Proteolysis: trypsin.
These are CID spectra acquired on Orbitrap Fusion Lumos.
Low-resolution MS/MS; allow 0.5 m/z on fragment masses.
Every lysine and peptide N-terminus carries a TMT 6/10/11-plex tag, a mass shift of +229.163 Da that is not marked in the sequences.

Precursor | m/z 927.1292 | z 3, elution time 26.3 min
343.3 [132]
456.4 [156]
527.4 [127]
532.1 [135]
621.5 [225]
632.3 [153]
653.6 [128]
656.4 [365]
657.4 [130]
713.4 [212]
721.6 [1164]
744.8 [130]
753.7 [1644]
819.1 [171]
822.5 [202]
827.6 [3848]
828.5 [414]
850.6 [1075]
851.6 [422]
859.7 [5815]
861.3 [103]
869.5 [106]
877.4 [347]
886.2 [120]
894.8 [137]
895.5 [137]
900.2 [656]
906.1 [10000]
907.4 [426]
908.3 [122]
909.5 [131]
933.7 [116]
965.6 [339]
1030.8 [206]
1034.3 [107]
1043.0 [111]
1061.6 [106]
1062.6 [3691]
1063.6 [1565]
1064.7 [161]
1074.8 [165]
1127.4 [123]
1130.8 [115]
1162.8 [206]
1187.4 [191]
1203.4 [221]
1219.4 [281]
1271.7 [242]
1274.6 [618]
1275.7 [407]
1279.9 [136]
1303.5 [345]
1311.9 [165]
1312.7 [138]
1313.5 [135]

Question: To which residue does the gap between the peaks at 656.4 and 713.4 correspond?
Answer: The gap comes to 57.0. The residue that fits is glycine (G), residue mass 57.0.

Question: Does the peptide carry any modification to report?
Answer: Yes, record oxidation on M16.

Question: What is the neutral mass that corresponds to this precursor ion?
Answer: Result 2778.366 Da; calc: (m/z − 1.00728) × 3.

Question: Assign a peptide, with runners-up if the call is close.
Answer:
1. LLAEGHPDPDAELQRM(+15.99)EQEAER, probability 99%

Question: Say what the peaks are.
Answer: 656.4: b4, 657.4: b4 isotope, 713.4: b5, 753.7: y12 2+ or b18-H2O 3+, 822.5: a6, 850.6: b6 or y14-H2O 2+, 859.7: y14 2+, 965.6: y16 2+, 1062.6: b8 or y18 2+, 1162.8: y20 2+, 1203.4: b19 2+, 1274.6: b10, 1275.7: b10 isotope

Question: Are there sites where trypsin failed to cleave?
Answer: 1 missed: after R15.